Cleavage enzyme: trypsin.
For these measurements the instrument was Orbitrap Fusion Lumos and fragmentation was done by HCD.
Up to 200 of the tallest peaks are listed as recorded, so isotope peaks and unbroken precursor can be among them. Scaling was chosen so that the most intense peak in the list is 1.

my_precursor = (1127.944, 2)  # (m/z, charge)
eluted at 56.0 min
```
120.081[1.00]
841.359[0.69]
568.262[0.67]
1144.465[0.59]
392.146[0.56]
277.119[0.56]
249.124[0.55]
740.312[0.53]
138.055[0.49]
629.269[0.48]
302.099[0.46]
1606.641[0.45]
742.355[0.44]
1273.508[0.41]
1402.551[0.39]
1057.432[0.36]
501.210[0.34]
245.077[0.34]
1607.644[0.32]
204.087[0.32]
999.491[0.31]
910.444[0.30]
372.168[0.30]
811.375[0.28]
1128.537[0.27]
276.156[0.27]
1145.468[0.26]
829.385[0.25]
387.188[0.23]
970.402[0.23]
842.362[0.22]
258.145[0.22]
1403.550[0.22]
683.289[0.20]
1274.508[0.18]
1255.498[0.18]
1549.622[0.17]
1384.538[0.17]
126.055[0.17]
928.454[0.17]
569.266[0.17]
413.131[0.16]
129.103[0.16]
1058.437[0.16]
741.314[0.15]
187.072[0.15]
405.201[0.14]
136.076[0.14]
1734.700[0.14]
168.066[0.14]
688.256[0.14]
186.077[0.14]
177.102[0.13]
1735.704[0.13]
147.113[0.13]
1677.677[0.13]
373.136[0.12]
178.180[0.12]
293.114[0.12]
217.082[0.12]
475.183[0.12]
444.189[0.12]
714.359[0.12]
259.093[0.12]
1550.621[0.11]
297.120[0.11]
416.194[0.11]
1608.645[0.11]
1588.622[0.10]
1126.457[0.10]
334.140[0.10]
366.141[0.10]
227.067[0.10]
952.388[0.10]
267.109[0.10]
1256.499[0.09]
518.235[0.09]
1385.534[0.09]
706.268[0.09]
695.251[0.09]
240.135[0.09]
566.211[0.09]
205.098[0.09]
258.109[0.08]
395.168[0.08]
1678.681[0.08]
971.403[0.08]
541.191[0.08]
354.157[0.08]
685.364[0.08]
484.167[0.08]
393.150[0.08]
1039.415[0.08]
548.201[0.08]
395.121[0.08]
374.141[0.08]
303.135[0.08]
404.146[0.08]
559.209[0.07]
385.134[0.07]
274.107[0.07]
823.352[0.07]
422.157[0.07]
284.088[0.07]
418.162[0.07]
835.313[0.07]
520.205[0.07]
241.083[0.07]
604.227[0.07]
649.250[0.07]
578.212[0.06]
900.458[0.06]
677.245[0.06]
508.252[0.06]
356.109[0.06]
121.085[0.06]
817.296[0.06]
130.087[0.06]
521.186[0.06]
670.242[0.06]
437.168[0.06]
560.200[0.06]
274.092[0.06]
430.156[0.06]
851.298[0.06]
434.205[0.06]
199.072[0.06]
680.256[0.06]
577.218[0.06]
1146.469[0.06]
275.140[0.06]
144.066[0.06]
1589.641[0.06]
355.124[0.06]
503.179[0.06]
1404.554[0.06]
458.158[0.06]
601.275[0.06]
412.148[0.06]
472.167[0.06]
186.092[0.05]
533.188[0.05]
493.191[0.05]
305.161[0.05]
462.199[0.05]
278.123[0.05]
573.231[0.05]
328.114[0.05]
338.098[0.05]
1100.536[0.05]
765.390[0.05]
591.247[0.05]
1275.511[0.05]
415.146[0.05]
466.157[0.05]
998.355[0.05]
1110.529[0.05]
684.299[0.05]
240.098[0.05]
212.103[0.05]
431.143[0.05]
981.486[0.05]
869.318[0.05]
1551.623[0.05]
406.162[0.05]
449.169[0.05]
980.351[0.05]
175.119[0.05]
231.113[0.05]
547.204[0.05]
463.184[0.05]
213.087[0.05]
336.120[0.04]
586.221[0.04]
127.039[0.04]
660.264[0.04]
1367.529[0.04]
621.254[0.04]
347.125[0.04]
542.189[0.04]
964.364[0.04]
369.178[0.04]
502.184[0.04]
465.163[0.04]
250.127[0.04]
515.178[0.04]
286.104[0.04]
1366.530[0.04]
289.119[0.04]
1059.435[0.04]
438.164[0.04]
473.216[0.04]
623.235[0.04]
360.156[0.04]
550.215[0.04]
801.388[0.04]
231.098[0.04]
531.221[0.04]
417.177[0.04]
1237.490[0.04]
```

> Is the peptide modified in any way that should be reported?
None to report.

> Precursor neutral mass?
The calculation (m/z − 1.00728) × 2 returns 2253.873 Da.

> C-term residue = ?
Lysine, K.

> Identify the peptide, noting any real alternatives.
FEDEGAGFEESSETGDYEEK
ID confidence: secure, 99%
Alternatives: n/a

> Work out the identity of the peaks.
m/z 120.08: immonium F
m/z 121.09: immonium F M+1
m/z 129.10: y1-H2O
m/z 130.09: y1-NH3
m/z 136.08: immonium Y
m/z 147.11: y1
m/z 177.10: GF-CO internal
m/z 187.07: EG internal
m/z 199.07: ES-H2O internal
m/z 205.10: GF internal
m/z 213.09: ET-H2O internal
m/z 217.08: ES internal
m/z 227.07: ED-H2O internal
m/z 231.10: ET internal
m/z 240.10: EGA-H2O internal
m/z 241.08: EE-H2O internal
m/z 245.08: ED internal
m/z 249.12: a2
m/z 250.13: a2 M+1
m/z 258.11: EGA internal
m/z 258.15: y2-H2O
m/z 259.09: EE internal
m/z 276.16: y2
m/z 277.12: b2
m/z 278.12: b2 M+1
m/z 284.09: DEG-H2O internal
m/z 293.11: YE internal
m/z 302.10: DEG internal
m/z 334.14: GFE internal
m/z 336.12: GDY internal
m/z 373.14: DEGA internal
m/z 387.19: y3-H2O
m/z 392.15: b3
m/z 393.15: b3 M+1
m/z 404.15: YEE-H2O internal
m/z 405.20: y3
m/z 406.16: FEE internal
m/z 422.16: YEE internal
m/z 431.14: EDEG internal
m/z 437.17: TGDY internal
m/z 463.18: GFEE internal
m/z 465.16: GDYE internal
m/z 493.19: a4
m/z 503.18: b4-H2O
m/z 521.19: b4
m/z 550.22: a5
m/z 560.20: b5-H2O
m/z 568.26: y4
m/z 569.27: y4 M+1
m/z 578.21: b5
m/z 621.25: a6
m/z 649.25: b6
m/z 683.29: y5
m/z 688.26: b7-H2O
m/z 706.27: b7
m/z 740.31: y6
m/z 741.31: y6 M+1
m/z 823.35: y7-H2O
m/z 841.36: y7
m/z 842.36: y7 M+1
m/z 952.39: y8-H2O
m/z 964.36: b9-H2O
m/z 970.40: y8
m/z 971.40: y8 M+1
m/z 1039.42: y9-H2O
m/z 1057.43: y9
m/z 1058.44: y9 M+1
m/z 1059.44: y9 M+2
m/z 1144.47: y10
m/z 1145.47: y10 M+1
m/z 1146.47: y10 M+2
m/z 1255.50: y11-H2O
m/z 1256.50: y11-H2O M+1
m/z 1273.51: y11
m/z 1274.51: y11 M+1
m/z 1275.51: y11 M+2
m/z 1384.54: y12-H2O
m/z 1385.53: y12-H2O M+1
m/z 1402.55: y12
m/z 1403.55: y12 M+1
m/z 1404.55: y12 M+2
m/z 1549.62: y13
m/z 1550.62: y13 M+1
m/z 1551.62: y13 M+2
m/z 1588.62: y14-H2O
m/z 1606.64: y14
m/z 1607.64: y14 M+1
m/z 1608.65: y14 M+2
m/z 1677.68: y15
m/z 1678.68: y15 M+1
m/z 1734.70: y16
m/z 1735.70: y16 M+1

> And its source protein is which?
Microtubule-associated protein 1B (MAP1B, P46821, Homo sapiens), residues 926 to 945; number of other genes with the same peptide: 2.

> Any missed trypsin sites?
No missed cleavages.

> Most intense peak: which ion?
Identity of m/z 120.081: immonium F - the immonium ion of phenylalanine.